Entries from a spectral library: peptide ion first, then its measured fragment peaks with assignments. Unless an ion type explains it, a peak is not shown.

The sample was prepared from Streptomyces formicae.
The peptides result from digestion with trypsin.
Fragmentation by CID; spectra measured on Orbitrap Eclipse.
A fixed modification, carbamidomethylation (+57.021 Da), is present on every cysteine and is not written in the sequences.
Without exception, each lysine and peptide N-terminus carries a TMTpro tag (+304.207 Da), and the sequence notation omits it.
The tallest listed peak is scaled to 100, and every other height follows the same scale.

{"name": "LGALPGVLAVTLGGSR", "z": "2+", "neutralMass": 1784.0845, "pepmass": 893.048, "mzs": [1126.6521, 659.4520, 1367.7900, 418.2931, 1310.8020, 1195.7400, 912.5720, 884.0500, 1029.5940, 1096.7080, 813.5220, 689.3721, 1025.6770, 376.2031, 1391.8461, 1108.6910], "intensities": [100, 55, 48, 16, 7, 6, 5, 5, 4, 4, 3, 3, 3, 3, 2, 1], "annotation": ["y12", "b4", "y15", "b1", "y14", "b10", "b7", "p-18^2", "y11", "b9", "b6", "y7", "b8", "y4", "b12-18", "y12-18"]}
Estimated probability: 99%

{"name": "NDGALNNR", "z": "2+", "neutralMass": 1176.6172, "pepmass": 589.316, "mzs": [644.3571, 759.3820, 419.2541, 1003.4871, 889.4750, 516.2880, 627.3080, 742.3590, 563.3301], "intensities": [100, 9, 9, 5, 3, 3, 2, 2, 2], "annotation": ["y6", "y7", "b1", "b7", "b6", "y4", "y6-17", "y7-17", "a3"]}
Estimated probability: 99%

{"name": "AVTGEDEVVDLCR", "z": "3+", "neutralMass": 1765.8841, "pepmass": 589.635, "mzs": [662.3350, 563.2631, 1006.4650, 762.4510, 335.1411, 761.4210, 448.2380, 475.3090, 1007.4820, 576.3781, 381.1960, 494.7120, 877.4640, 445.7130], "intensities": [100, 74, 27, 22, 20, 16, 15, 12, 8, 8, 5, 4, 4, 2], "annotation": ["y5", "y4", "b7", "b5", "y2", "y6", "y3", "b2", "b7 13C", "b3", "y6^2", "y8-17^2", "b6", "y7^2"]}
Estimated probability: 99%

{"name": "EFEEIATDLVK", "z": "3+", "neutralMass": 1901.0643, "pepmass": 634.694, "mzs": [451.3350, 550.3870, 663.4790, 952.5081, 563.3210, 839.3900, 532.3491, 778.5110, 1023.5280, 466.7960], "intensities": [100, 51, 5, 5, 5, 3, 3, 3, 3, 2], "annotation": ["y1", "y2", "y3", "b5", "b2-18", "b4", "y7^2", "y4", "b6", "y6-18^2"]}
Estimated probability: 99%

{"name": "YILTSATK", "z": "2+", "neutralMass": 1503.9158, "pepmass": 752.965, "mzs": [924.5870, 694.4620, 811.5031, 581.3730, 1037.6431, 795.4940, 1054.6040, 451.3130, 623.4100, 953.5610, 882.5160, 935.5460, 796.4841, 906.5810], "intensities": [100, 96, 87, 87, 85, 51, 37, 35, 32, 31, 27, 23, 8, 3], "annotation": ["y6", "b3", "y5", "b2", "y7", "b4", "b7", "y1", "y3", "b6", "b5", "b6-18", "b4 13C", "y6-18"]}
Estimated probability: 99%